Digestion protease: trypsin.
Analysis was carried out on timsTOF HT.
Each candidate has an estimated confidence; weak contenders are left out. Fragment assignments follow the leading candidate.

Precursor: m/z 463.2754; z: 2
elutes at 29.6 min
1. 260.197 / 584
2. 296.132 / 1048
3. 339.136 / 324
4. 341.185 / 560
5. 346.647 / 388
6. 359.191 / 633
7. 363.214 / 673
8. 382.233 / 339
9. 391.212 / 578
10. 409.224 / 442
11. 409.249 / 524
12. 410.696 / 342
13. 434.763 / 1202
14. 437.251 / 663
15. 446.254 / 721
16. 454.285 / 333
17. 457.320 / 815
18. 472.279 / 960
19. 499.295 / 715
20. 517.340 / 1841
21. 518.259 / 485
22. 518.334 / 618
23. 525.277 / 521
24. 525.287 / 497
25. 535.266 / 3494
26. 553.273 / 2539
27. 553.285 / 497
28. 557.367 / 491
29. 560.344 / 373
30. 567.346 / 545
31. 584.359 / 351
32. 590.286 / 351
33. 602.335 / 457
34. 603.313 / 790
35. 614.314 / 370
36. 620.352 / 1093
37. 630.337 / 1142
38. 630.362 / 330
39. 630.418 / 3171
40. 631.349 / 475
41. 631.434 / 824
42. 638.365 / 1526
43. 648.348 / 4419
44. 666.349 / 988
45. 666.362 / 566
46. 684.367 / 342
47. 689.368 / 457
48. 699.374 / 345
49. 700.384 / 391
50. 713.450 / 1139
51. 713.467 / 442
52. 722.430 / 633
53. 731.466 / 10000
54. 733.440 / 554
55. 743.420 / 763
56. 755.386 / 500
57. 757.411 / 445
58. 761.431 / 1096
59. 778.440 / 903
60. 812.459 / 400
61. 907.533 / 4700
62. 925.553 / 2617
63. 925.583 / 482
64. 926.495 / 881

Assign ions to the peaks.
| m/z | ion |
|---|---|
| 260.20 | y(2) |
| 517.34 | y(5) |
| 630.42 | y(6) |
| 731.47 | y(7) |
| 434.76 | y(8)²⁺ |
| 296.13 | b(3) |
| 409.22 | b(4) |
| 553.27 | b(6) |
| 666.36 | b(7) |
| 713.45 | y(7)-H2O |
| 391.21 | b(4)-H2O |
| 535.27 | b(6)-H2O |
| 648.35 | b(7)-H2O |
| 761.43 | b(8)-H2O |
| 525.28 | a(6) |
| 638.37 | a(7) |
| 359.19 | int. TLGS |

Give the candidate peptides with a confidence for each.
GHTLGSLLK
Certainty: 99%

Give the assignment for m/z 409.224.
The annotation at m/z 409.224 is b(4), which stands for the first 4 residues (GHTL), charge 1+.

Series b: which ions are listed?
b3, b4, b6 and b7.

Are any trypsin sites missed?
None were missed.